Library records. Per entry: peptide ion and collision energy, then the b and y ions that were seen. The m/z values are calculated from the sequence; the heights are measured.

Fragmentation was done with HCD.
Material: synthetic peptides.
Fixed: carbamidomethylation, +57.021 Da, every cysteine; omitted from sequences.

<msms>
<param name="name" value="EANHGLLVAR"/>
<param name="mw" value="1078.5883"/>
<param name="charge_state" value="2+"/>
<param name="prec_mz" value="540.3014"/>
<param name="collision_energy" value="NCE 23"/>
<mz>175.119 201.087 246.156 315.130 345.224 383.240 440.262 452.189 458.309 475.780 509.210 571.393 622.294 628.414 735.378 765.473 834.447 879.516 905.484</mz>
<abundance>16 5 17 11 15 49 69 36 24 28 6 14 13 100 9 31 13 10 9</abundance>
<label>"y1" "b2" "y2" "b3" "y3" "y7²⁺" "y8²⁺" "b4" "y4" "y9²⁺" "b5" "y5" "b6" "y6" "b7" "y7" "b8" "y8" "b9"</label>
</msms>

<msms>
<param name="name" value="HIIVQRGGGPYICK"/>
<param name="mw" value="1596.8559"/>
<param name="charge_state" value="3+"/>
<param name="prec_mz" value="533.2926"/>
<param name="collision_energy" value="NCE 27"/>
<mz>147.113 251.150 307.143 589.825 617.822 646.367 674.364 726.382 730.906</mz>
<abundance>7 30 19 30 11 19 100 7 37</abundance>
<label>"y1" "b2" "y2" "b11²⁺" "y11²⁺" "b12²⁺" "y12²⁺" "b13²⁺" "y13²⁺"</label>
</msms>

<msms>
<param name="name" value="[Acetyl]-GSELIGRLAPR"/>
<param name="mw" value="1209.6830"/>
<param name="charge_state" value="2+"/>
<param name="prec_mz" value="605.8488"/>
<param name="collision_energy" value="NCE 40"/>
<mz>175.119 187.071 272.172 306.701 316.114 335.211 343.209 378.206 391.753 429.198 448.295 456.293 512.817 542.282 556.333 599.304 669.415 755.405 782.500 868.489 895.584 939.526 1036.579</mz>
<abundance>37 22 26 2 100 5 19 4 7 39 33 26 2 7 4 2 8 23 6 12 2 25 6</abundance>
<label>"y1" "b2" "y2" "y5²⁺" "b3" "y6²⁺" "y3" "b7²⁺" "y7²⁺" "b4" "y8²⁺" "y4" "y9²⁺" "b5" "y10²⁺" "b6" "y6" "b7" "y7" "b8" "y8" "b9" "b10"</label>
</msms>

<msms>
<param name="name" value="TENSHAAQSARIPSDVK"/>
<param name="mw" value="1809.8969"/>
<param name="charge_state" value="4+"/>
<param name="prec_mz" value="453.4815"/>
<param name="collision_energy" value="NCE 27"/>
<mz>147.113 231.098 246.181 285.119 320.638 356.156 420.186 460.585 486.777 489.595 522.582 527.609 545.293 550.807 569.231 570.624 577.271 586.325 621.844 633.813 690.373 711.306 725.855 783.369 855.432</mz>
<abundance>20 25 83 4 3 2 2 19 8 15 9 100 2 9 1 66 2 15 18 3 9 3 2 11 5</abundance>
<label>"y1" "b2" "y2" "b5²⁺" "b6²⁺" "b7²⁺" "b8²⁺" "y13³⁺" "y9²⁺" "y14³⁺" "b15³⁺" "y15³⁺" "y5" "y10²⁺" "b5" "y16³⁺" "b11²⁺" "y11²⁺" "y12²⁺" "b12²⁺" "y13²⁺" "b7" "b14²⁺" "b15²⁺" "y16²⁺"</label>
</msms>

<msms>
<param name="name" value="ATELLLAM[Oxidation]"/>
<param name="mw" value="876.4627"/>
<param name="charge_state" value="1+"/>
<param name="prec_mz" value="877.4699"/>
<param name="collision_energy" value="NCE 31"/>
<mz>166.053 173.092 237.090 302.135 350.174 415.219 463.258 528.303 641.387</mz>
<abundance>48 29 54 59 38 100 22 73 29</abundance>
<label>"y1" "b2" "y2" "b3" "y3" "b4" "y4" "b5" "b6"</label>
</msms>

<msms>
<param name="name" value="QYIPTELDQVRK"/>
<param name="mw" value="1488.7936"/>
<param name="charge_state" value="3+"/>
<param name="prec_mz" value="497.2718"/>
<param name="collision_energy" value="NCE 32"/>
<mz>147.113 265.674 292.129 303.214 323.188 379.730 402.282 405.213 444.251 494.775 530.341 543.301 599.843 645.368 758.452 887.495 988.542 1085.595</mz>
<abundance>4 5 9 6 4 8 7 6 5 16 28 100 8 49 32 34 31 7</abundance>
<label>"y1" "y4²⁺" "b2" "y2" "y5²⁺" "y6²⁺" "y3" "b3" "y7²⁺" "y8²⁺" "y4" "y9²⁺" "y10²⁺" "y5" "y6" "y7" "y8" "y9"</label>
</msms>

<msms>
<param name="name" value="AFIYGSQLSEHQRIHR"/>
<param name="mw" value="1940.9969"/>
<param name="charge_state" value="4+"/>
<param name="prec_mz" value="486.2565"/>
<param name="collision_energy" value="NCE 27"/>
<mz>175.119 219.113 332.197 355.214 392.551 423.744 435.237 464.248 483.255 488.265 531.781 537.610 575.304 588.323 624.327 652.353 695.869 724.379 805.911</mz>
<abundance>5 29 6 1 2 4 2 9 22 3 30 55 14 28 2 14 16 100 40</abundance>
<label>"y1" "b2" "b3" "y5²⁺" "y9³⁺" "y6²⁺" "y10³⁺" "y11³⁺" "y12³⁺" "y7²⁺" "y8²⁺" "y13³⁺" "y14³⁺" "y9²⁺" "y15³⁺" "y10²⁺" "y11²⁺" "y12²⁺" "y13²⁺"</label>
</msms>

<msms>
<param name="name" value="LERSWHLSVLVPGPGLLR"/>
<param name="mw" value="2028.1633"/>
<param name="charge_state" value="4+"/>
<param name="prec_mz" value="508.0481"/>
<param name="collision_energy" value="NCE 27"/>
<mz>175.119 278.184 288.203 306.695 355.221 401.287 404.756 405.206 458.309 461.748 505.264 554.799 555.361 611.341 612.383 660.875 709.436 737.912 809.405 922.489 1108.590 1221.674</mz>
<abundance>3 44 4 1 89 3 1 3 15 8 26 61 24 100 40 39 42 4 2 2 1 2</abundance>
<label>"y1" "y5²⁺" "y2" "y6²⁺" "y7²⁺" "y3" "y8²⁺" "b6²⁺" "y4" "b7²⁺" "b8²⁺" "b9²⁺" "y5" "b10²⁺" "y6" "b11²⁺" "y7" "b13²⁺" "b6" "b7" "b9" "b10"</label>
</msms>

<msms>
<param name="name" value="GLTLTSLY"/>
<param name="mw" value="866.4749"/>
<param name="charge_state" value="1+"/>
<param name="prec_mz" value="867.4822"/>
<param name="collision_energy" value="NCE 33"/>
<mz>171.113 182.081 272.160 295.165 385.245 483.245 486.292 573.324</mz>
<abundance>20 6 100 24 13 8 24 15</abundance>
<label>"b2" "y1" "b3" "y2" "b4" "y4" "b5" "b6"</label>
</msms>

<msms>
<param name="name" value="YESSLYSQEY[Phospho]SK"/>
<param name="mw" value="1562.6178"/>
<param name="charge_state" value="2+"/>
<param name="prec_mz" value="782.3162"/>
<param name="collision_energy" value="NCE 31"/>
<mz>147.113 234.145 293.113 380.145 467.177 477.174 492.689 549.231 580.261 606.217 734.276 821.308 984.371 1097.455 1184.487 1271.519 1400.562</mz>
<abundance>4 10 79 15 4 30 1 3 7 23 6 95 100 26 25 76 3</abundance>
<label>"y1" "y2" "b2" "b3" "b4" "y3" "y7²⁺" "y8²⁺" "b5" "y4" "y5" "y6" "y7" "y8" "y9" "y10" "y11"</label>
</msms>

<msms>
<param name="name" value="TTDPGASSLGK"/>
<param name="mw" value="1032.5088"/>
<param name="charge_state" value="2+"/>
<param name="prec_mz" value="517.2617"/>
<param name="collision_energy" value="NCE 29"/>
<mz>147.113 203.103 204.134 317.218 318.130 358.701 404.250 416.214 491.282 562.320 619.341 716.394 831.421 932.468</mz>
<abundance>1 29 5 2 17 58 4 17 8 4 17 100 39 3</abundance>
<label>"y1" "b2" "y2" "y3" "b3" "y8²⁺" "y4" "y9²⁺" "y5" "y6" "y7" "y8" "y9" "y10"</label>
</msms>

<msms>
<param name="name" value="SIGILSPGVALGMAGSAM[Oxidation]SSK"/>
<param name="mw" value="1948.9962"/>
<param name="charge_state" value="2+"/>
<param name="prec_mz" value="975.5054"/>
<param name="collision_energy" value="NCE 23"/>
<mz>147.113 201.123 234.145 258.145 321.177 371.229 468.212 484.313 539.249 571.345 626.281 668.398 683.303 690.336 733.853 754.340 790.395 824.488 846.937 875.447 885.380 895.525 942.402 1008.609 1055.486 1065.630 1126.523 1196.671 1225.592 1267.708 1282.613 1379.666 1466.698 1579.782</mz>
<abundance>1 4 2 15 5 38 5 31 4 38 2 2 17 37 29 16 12 26 4 23 6 11 35 14 20 2 42 5 2 2 7 100 43 10</abundance>
<label>"y1" "b2" "y2" "b3" "y3" "b4" "y4" "b5" "y5" "b6" "y6" "b7" "y7" "y15²⁺" "y16²⁺" "y8" "y17²⁺" "b9" "y18²⁺" "y19²⁺" "y9" "b10" "y10" "b11" "y11" "b12" "y12" "b13" "y13" "b14" "y14" "y15" "y16" "y17"</label>
</msms>

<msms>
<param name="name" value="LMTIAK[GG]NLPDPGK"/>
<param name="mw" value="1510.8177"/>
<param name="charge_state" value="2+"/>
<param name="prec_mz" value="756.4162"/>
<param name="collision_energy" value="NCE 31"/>
<mz>147.113 204.134 245.132 301.187 346.180 416.214 459.264 491.769 513.267 527.288 530.301 583.830 626.351 634.354 683.363 699.874 740.394 772.439 886.482 982.532 999.566 1053.569 1166.653 1211.645 1267.700 1398.741</mz>
<abundance>7 7 21 100 27 5 2 2 48 7 3 5 12 10 2 8 21 7 5 27 12 43 13 6 17 1</abundance>
<label>"y1" "y2" "b2" "y3" "b3" "y4" "b4" "y8²⁺" "y5" "y9²⁺" "b5" "y10²⁺" "y6" "y11²⁺" "b12²⁺" "y12²⁺" "y7" "b6" "b7" "y8" "b8" "y9" "y10" "b10" "y11" "y12"</label>
</msms>